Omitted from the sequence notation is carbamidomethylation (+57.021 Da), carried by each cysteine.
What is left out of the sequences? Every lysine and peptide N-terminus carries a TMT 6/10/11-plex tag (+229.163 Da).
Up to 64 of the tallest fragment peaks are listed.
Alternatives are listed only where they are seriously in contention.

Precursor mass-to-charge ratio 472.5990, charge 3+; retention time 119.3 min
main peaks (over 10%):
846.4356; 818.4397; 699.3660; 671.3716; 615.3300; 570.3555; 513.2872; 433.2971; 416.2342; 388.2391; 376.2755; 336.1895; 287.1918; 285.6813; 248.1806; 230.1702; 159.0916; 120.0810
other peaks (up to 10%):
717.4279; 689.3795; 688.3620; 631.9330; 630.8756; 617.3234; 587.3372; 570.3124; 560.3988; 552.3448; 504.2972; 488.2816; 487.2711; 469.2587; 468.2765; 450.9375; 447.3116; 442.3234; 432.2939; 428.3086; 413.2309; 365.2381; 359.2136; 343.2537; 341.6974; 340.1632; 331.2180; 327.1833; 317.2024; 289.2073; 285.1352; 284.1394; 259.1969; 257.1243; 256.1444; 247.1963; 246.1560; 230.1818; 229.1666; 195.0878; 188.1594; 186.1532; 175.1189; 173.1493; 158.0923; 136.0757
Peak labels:
y(1)	376.2755
y(2)	433.2971
y(3)	570.3555
y(3)^2	285.6813
y(4)	717.4279
y(4)^2	359.2136
b(1)	287.1918
b(2)	416.2342
b(3)	513.2872
b(4)	699.3660
b(5)	846.4356
y(3)-18	552.3448
a(1)	259.1969
a(2)	388.2391
a(4)	671.3716
a(5)	818.4397
internal HG	195.0878
internal PW-28	256.1444
internal PW	284.1394
internal FH	285.1352
imm. F	120.0810
imm. W	159.0916
cleaved tag	230.1702
Sequence: GEPWFHGK - 0.99
Modified residues: only the fixed ones | Formula: C62[13C]8H100N14[15N]2O15 | Calculated monoisotopic mass: 1414.7763 Da | Mass error: -0.8 ppm | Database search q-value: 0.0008 | Protein match: SHC-transforming protein 1 (SHC1, P29353) | Position in protein: 485-492 | Taxon: Homo sapiens

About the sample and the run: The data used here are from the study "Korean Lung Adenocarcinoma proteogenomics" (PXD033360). Organism: Homo sapiens. Recorded for this sample: material: lung tissue; clinical group: never-smoker lung adenocarcinoma without EGFR or ALK alteration; extract: tryptic peptides, high-pH reversed-phase fraction, global proteome; fraction: 7. The digestion used trypsin. The spectra come from Q Exactive, and fragmentation was by HCD.